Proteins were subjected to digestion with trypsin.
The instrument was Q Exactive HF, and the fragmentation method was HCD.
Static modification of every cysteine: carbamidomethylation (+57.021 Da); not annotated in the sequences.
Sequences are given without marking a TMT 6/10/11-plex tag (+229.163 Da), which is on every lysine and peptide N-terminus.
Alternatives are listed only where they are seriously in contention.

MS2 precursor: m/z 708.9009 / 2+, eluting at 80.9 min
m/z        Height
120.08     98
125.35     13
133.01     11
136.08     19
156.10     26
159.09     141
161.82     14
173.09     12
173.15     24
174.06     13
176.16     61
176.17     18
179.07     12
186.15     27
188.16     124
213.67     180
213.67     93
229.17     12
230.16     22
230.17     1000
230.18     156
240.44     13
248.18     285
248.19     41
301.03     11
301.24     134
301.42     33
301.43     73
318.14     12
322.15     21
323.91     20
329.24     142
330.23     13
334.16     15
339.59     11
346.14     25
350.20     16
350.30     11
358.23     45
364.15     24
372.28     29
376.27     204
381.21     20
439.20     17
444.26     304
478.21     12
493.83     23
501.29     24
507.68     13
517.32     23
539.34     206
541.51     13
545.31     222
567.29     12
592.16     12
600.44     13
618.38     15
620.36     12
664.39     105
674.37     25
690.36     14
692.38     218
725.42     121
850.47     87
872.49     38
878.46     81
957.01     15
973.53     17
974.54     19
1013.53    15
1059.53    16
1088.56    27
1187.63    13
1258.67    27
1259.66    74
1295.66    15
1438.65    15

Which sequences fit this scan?
VDTFWYK
ID confidence: 99%

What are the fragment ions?
376.27 -> y1 +K, 539.34 -> y2 +Y, 725.42 -> y3 +W, 872.49 -> y4 +F, 973.53 -> y5 +T, 1088.56 -> y6 +D, 329.24 -> b1 +V, 444.26 -> b2 +D, 545.31 -> b3 +T, 692.38 -> b4 +F, 878.46 -> b5 +W, 674.37 -> b4-H2O, 301.24 -> a1, 517.32 -> a3, 664.39 -> a4, 850.47 -> a5, 346.14 -> DTF-H2O internal, 364.15 -> DTF internal, 120.08 -> immonium F, 136.08 -> immonium Y, 159.09 -> immonium W, 230.17 -> whole tag, 974.54 -> y5 iso1

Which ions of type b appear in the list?
b1, b2, b3, b4 and b5.

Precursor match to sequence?
Theoretical m/z = 708.9000, thus error = +1.2 ppm.

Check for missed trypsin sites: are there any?
Count: 0.

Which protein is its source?
Laforin (Epm2a, Q9WUA5), residues 80 to 86.